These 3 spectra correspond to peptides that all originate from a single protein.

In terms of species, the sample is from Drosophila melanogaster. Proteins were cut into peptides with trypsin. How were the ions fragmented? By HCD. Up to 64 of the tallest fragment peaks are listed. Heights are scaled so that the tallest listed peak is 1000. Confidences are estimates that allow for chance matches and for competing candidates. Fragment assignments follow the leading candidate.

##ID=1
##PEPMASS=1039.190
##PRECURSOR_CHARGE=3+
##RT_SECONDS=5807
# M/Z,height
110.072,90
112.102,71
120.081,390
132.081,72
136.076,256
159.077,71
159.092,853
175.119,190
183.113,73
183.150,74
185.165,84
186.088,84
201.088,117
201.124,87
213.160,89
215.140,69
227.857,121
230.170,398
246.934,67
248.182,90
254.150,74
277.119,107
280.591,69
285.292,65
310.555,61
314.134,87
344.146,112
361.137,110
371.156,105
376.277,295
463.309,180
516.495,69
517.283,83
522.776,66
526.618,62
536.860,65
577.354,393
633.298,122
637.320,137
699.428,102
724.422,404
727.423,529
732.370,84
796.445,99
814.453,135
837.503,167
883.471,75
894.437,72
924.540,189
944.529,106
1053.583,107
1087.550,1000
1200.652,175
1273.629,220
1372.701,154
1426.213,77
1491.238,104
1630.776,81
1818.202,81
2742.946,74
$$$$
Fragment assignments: y1 +K[TMT6plex] at 376.277 | y2 +S at 463.309 | y3 +N at 577.354 | y4 +F at 724.422 | y5 +L at 837.503 | y6 +S at 924.540 | y7 +E at 1053.583 | y8 +F at 1200.652 | y12 at 1630.776 | b3 +[TMT6plex]-TEG at 517.283 | b5 +PI at 727.423 | b6 +S at 814.453 | b9 +SAD at 1087.550 | b10 +W at 1273.629 | b11 +V at 1372.701 | b6-H2O at 796.445 | b7-H2O at 883.471 | a5 at 699.428 | int(SA) at 159.077 | int(IS-H2O) at 183.113 | int(VL-CO) at 185.165 | int(AE) at 201.088 | int(IS) at 201.124 | int(VL) at 213.160 | int(EF) at 277.119 | int(LDD) at 344.146 | int(SSAD) at 361.137 | imm(F) at 120.081 | imm(W) at 159.092 | intact tag at 230.170
Best match: [TMT6plex]-TEGPISSADWVLDDAEFESLFNSK[TMT6plex] [99%]

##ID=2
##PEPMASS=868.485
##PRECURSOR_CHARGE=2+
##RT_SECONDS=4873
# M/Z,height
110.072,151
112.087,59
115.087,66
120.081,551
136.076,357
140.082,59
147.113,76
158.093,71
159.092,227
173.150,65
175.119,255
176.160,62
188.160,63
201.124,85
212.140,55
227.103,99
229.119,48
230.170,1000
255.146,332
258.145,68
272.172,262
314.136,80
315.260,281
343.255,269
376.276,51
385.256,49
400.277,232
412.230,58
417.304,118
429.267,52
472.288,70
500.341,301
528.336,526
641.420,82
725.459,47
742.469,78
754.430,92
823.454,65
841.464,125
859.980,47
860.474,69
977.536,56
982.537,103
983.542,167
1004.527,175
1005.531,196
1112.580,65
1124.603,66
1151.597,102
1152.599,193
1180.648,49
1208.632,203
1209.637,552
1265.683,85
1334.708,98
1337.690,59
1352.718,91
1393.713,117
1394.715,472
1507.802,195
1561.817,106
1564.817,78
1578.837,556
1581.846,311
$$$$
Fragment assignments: y1 +R at 175.119 | y2 +P at 272.172 | y3 +L at 385.256 | y4 +S at 472.288 | y8 at 982.537 | y10 +PE at 1208.632 | y12 +GQ at 1393.713 | b1 +[TMT6plex]-L at 343.255 | b2 +G at 400.277 | b3 +Q at 528.336 | b5 +PE at 754.430 | b6 +S at 841.464 | b7 +Y at 1004.527 | b8 +F at 1151.597 | y1-NH3 at 158.093 | y2-NH3 at 255.146 | b6-H2O at 823.454 | a1 at 315.260 | a3 at 500.341 | int(LS) at 201.124 | int(PE) at 227.103 | int(PES) at 314.136 | imm(R-NH3) at 112.087 | imm(F) at 120.081 | imm(Y) at 136.076 | intact tag at 230.170 | b7 M+1 at 1005.531
Best match: [TMT6plex]-LGQPESYFLSLPR [99%]

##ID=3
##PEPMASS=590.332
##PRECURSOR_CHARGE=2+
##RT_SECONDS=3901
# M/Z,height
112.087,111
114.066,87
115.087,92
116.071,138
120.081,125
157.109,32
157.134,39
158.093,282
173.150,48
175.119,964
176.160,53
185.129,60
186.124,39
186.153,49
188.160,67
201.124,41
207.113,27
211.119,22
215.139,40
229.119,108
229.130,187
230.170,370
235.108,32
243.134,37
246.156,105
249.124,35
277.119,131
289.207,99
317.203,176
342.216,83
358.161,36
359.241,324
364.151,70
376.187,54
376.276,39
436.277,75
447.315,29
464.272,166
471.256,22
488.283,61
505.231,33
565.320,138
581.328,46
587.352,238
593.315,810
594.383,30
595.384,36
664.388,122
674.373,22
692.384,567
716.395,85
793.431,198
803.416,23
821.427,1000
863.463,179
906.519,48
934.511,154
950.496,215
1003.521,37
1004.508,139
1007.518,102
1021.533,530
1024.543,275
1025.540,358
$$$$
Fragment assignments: y1 +R at 175.119 | y2 +A at 246.156 | y3 +L at 359.241 | y4 +E at 488.283 | y5 +V at 587.352 | y6 +E at 716.395 | y7 +F at 863.463 | b1 +[TMT6plex]-S at 317.203 | b2 +F at 464.272 | b3 +E at 593.315 | b4 +V at 692.384 | b5 +E at 821.427 | b6 +L at 934.511 | y1-H2O at 157.109 | y1-NH3 at 158.093 | y2-NH3 at 229.130 | y3-NH3 at 342.216 | y4-NH3 at 471.256 | b4-H2O at 674.373 | b5-H2O at 803.416 | a1 at 289.207 | a2 at 436.277 | a3 at 565.320 | a4 at 664.388 | a5 at 793.431 | a6 at 906.519 | parent-H2O++ at 581.328 | int(LA-CO) at 157.134 | int(LA) at 185.129 | int(EV-CO) at 201.124 | int(EL-CO) at 215.139 | int(EV) at 229.119 | int(EL) at 243.134 | int(FE-CO) at 249.124 | int(FE) at 277.119 | int(EVE) at 358.161 | int(FEV) at 376.187 | int(FEVE) at 505.231 | imm(R-NH3) at 112.087 | imm(F) at 120.081 | intact tag at 230.170
Best match: [TMT6plex]-SFEVELAR [99%]

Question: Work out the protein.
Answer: FI04487p (Kyat, Q8SXC2).

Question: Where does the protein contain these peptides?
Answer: TEGPISSADWVLDDAEFESLFNSK (183-206), SFEVELAR (323-330), LGQPESYFLSLPR (331-343).

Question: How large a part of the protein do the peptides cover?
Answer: The covered part amounts to 45 of 450 residues (10%).